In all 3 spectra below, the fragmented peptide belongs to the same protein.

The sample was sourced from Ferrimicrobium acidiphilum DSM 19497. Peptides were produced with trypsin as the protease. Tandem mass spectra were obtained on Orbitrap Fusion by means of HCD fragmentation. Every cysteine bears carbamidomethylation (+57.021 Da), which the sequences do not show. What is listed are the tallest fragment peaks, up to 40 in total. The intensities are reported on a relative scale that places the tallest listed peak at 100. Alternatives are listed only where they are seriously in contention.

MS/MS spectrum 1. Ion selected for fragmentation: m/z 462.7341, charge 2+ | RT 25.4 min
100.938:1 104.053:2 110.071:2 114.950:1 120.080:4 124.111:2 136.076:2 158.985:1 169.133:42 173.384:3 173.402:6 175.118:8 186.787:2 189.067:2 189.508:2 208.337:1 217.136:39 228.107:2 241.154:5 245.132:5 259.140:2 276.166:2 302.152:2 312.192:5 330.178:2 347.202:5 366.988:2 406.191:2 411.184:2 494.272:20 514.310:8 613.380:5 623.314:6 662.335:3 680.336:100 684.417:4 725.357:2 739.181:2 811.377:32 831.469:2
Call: LMGEFATR, 99%
Peak assignments:
100.938 1 n/a
104.053 2 M immonium
110.071 2 n/a
114.950 1 n/a
120.080 4 F immonium
124.111 2 n/a
136.076 2 n/a
158.985 1 n/a
169.133 42 n/a
173.384 3 n/a
173.402 6 n/a
175.118 8 y1
186.787 2 n/a
189.067 2 int MG
189.508 2 n/a
208.337 1 n/a
217.136 39 a2
228.107 2 n/a
241.154 5 n/a
245.132 5 b2
259.140 2 y2-17
276.166 2 y2
302.152 2 b3
312.192 5 n/a
330.178 2 y3-17
347.202 5 y3
366.988 2 n/a
406.191 2 y7(2+)
411.184 2 n/a
494.272 20 y4
514.310 8 n/a
613.380 5 n/a
623.314 6 y5
662.335 3 n/a
680.336 100 y6
684.417 4 n/a
725.357 2 n/a
739.181 2 n/a
811.377 32 y7
831.469 2 n/a

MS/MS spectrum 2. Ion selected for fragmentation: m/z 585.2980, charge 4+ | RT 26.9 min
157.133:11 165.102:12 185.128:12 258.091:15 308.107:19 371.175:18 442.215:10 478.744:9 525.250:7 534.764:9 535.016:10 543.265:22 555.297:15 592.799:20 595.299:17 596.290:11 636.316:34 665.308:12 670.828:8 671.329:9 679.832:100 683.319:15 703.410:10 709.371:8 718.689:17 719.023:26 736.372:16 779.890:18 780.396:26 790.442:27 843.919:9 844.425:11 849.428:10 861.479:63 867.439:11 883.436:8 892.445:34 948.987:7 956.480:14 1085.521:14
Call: IAPCLPGASLSSVEGDEHKGSVK, 99%
Peak assignments:
157.133 11 a2
165.102 12 n/a
185.128 12 b2
258.091 15 int PC
308.107 19 n/a
371.175 18 int PCL
442.215 10 b4
478.744 9 y9(2+)
525.250 7 int PCLPG
534.764 9 n/a
535.016 10 n/a
543.265 22 y10(2+)
555.297 15 b5
592.799 20 y11(2+)
595.299 17 y18(3+)
596.290 11 int PCLPGA
636.316 34 y12(2+)
665.308 12 n/a
670.828 8 y13-18(2+)
671.329 9 y13-18(2+) isotope
679.832 100 y13(2+)
683.319 15 n/a
703.410 10 n/a
709.371 8 b7
718.689 17 y21(3+)
719.023 26 y21(3+) isotope
736.372 16 y14(2+)
779.890 18 y15(2+)
780.396 26 y15(2+) isotope
790.442 27 n/a
843.919 9 y17(2+)
844.425 11 y17(2+) isotope
849.428 10 b9-18
861.479 63 n/a
867.439 11 b9
883.436 8 y18-18(2+)
892.445 34 y18(2+)
948.987 7 y19(2+)
956.480 14 y9
1085.521 14 y10

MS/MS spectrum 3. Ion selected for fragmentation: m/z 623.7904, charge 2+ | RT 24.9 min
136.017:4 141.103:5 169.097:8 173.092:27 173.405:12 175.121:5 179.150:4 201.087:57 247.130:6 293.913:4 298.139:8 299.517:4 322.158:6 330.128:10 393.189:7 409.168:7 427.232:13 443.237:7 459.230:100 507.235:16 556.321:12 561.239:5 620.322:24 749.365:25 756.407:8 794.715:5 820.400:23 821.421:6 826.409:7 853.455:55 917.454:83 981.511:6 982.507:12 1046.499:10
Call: AEEPAELNAM(+15.99)R, 99%
Peak assignments:
136.017 4 n/a
141.103 5 int PA-28
169.097 8 int PA
173.092 27 a2
173.405 12 n/a
175.121 5 y1
179.150 4 n/a
201.087 57 b2
247.130 6 n/a
293.913 4 n/a
298.139 8 int EPA
299.517 4 n/a
322.158 6 y2
330.128 10 b3
393.189 7 y3
409.168 7 b4-18
427.232 13 y8-64(2+)
443.237 7 y4-64
459.230 100 y8(2+)
507.235 16 y4
556.321 12 y5-64
561.239 5 n/a
620.322 24 y5
749.365 25 y6
756.407 8 y7-64
794.715 5 n/a
820.400 23 y7
821.421 6 n/a
826.409 7 n/a
853.455 55 y8-64
917.454 83 y8
981.511 6 n/a
982.507 12 n/a
1046.499 10 y9

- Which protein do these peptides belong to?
  Carbon monoxide dehydrogenase subunit G (CoxG) (FEAC_06330, A0A0D8FX17).

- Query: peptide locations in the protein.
  IAPCLPGASLSSVEGDEHKGSVK (26-48), LMGEFATR (133-140), AEEPAELNAMR (172-182).

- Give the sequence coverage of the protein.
  Coverage 20% (42/214 residues).